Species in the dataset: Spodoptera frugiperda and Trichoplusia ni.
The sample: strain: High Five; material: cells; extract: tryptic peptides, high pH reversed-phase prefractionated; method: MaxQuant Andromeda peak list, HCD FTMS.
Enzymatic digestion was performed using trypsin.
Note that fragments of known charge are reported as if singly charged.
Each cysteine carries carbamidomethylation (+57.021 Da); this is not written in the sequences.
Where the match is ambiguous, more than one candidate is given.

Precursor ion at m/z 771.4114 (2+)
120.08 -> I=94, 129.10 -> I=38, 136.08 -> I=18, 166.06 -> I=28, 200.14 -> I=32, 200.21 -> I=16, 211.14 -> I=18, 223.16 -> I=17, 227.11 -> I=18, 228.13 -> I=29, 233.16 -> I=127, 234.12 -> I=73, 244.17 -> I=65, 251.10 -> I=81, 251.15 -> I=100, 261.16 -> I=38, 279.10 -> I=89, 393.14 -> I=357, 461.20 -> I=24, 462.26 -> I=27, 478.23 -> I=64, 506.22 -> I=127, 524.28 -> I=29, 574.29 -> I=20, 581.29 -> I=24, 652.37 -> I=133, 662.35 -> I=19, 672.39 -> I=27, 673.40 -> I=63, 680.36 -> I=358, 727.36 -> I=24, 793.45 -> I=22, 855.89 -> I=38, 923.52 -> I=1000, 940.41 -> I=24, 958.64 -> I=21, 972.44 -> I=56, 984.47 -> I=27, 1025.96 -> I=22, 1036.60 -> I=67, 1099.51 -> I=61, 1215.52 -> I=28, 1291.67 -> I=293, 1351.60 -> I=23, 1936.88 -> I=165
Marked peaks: 923.52: y9, 393.14: b3, 506.22: b4, 279.10: b2, 251.10: a2, 1036.60: y10, 244.17: y2, 478.23: a4, 129.10: y1-18, 200.14: NL-28 internal, 228.13: NL internal, 462.26: y9^2, 581.29: PPESLG internal, 211.14: LP internal, 136.08: immonium Y
Ranked matches:
#1 DYNLLPPESLGVPK (90%)
Modified residues: none; Chemical formula: C71H112N16O22; Monoisotopic mass: 1540.8137 Da; Error: -3.5 ppm; Share of listed intensity explained: 51%; Bond coverage: 5 of 13; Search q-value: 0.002; Source protein: ATP synthase subunit s, mitochondrial (LOC113497951, A0A7E5VZ29); Protein positions: 74-87; Neutral mass: 1540.808 Da